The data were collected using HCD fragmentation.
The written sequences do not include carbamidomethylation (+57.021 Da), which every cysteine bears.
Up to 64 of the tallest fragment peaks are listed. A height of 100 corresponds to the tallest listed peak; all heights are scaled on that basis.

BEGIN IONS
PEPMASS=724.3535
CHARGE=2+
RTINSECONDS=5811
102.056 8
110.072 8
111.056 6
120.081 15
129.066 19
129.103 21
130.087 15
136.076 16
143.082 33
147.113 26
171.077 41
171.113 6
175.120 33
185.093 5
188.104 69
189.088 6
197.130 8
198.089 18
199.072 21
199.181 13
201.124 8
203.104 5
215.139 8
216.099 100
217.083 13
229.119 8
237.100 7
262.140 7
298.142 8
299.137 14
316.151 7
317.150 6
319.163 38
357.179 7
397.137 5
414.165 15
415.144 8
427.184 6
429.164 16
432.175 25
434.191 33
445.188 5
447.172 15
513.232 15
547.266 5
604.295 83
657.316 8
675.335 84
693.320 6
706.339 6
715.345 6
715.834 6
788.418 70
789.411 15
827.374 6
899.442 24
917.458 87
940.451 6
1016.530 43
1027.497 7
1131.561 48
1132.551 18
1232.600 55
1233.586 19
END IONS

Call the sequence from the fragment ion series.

The precursor appears at m/z 724.3535 with charge 2+; its neutral mass is 1446.692 Da.

y ladder (C-terminus first), start = water + proton (19.018):
y1 147.113: +128.095 = K
y2 262.140: +115.027 = D
y3 319.163: +57.023 = G
y4 434.191: +115.028 = D
y6 604.295: +170.104 = a gap, perhaps A + V, or G + L/I
y7 675.335: +71.040 = A
y8 788.418: +113.083 = L/I
y9 917.458: +129.040 = E
y10 1016.530: +99.072 = V
y11 1131.561: +115.031 = D
y12 1232.600: +101.039 = T
Gap from the last y ion to MH+: 215.10 = a gap, perhaps N + T, or Q + S

Reading the b ions from the N-terminus, with a proton (1.007) as the start:
b2 216.099: +215.092 = a gap, perhaps N + T, or Q + S
b3 317.150: +101.051 = T
b4 432.175: +115.025 = D

Combined: {215.092}TDVELA{170.104}DGDK. These steps give only the mass of each gap. L is written for L/I.

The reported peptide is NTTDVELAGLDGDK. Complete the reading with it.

The gap of 215.092 is NT, calculated 215.091.
The gap of 170.104 is GL, calculated 170.106.
The whole peptide comes to 1446.684 Da, against 1446.692 measured.

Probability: 99%
Matched peaks: y1 at 147.113, y2 at 262.140, y3 at 319.163, y4 at 434.191, y6 at 604.295, y7 at 675.335, y8 at 788.418, y9 at 917.458, y10 at 1016.530, y11 at 1131.561, y12 at 1232.600, b2 at 216.099, b3 at 317.150, b4 at 432.175, y1-H2O at 129.103, y1-NH3 at 130.087, y7-H2O at 657.316, y9-H2O at 899.442, b2-H2O at 198.089, b2-NH3 at 199.072, b3-H2O at 299.137, b4-H2O at 414.165, b4-NH3 at 415.144, b5-H2O at 513.232, b8-NH3 at 827.374, a2 at 188.104, precursor-H2O 2+ at 715.345, precursor-NH3 2+ at 715.834, AG internal at 129.066, GL internal at 171.113, TT-H2O internal at 185.093, TD-CO internal at 189.088, VE-CO internal at 201.124, TT internal at 203.104, TD internal at 217.083, VE internal at 229.119, TDV-H2O internal at 298.142, TDV internal at 316.151, AGLD internal at 357.179, imm E at 102.056